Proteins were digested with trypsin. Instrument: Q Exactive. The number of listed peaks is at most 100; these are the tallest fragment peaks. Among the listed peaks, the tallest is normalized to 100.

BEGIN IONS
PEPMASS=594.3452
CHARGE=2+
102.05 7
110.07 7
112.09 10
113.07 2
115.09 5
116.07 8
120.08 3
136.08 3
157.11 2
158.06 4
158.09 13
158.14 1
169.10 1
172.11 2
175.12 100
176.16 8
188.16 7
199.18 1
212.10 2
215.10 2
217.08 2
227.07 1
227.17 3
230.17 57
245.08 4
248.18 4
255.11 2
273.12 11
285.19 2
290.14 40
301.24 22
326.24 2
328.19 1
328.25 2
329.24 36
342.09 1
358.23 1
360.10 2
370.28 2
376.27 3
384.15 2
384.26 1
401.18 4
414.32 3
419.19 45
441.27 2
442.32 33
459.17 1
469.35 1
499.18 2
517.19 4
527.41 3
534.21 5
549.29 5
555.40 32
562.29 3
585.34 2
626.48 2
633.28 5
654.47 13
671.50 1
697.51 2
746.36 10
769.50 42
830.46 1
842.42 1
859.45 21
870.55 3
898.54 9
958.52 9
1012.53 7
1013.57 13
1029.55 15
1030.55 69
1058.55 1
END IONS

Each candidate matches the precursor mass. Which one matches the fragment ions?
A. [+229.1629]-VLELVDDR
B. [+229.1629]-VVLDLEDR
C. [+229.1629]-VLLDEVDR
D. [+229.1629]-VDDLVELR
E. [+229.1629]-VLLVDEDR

E. Matching b and y ions: 8 for A, 8 for B, 10 for C, 4 for D and 14 for E.

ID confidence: 0.99
Peak annotations:
175.12 y1
230.17 tag ion
419.19 y3
769.50 b5
290.14 y2
329.24 b1
442.32 b2
555.40 b3
301.24 a1
859.45 y7
158.09 y1-17
654.47 b4
1013.57 b7
273.12 y2-17
112.09 immonium R-17
746.36 y6
898.54 b6
102.05 immonium E
534.21 y4
633.28 y5
245.08 int. DE
401.18 y3-18
517.19 y4-17
527.41 a3
227.17 int. LL
414.32 a2
870.55 a6
215.10 int. VD
585.34 prec-18^2
326.24 int. LLV
360.10 int. DED
217.08 int. DE-28
157.11 y1-18
626.48 a4
441.27 int. LLVD
328.19 int. LVD
199.18 int. LL-28
842.42 y7-17
227.07 int. DE-18
342.09 int. DED-18
459.17 int. VDED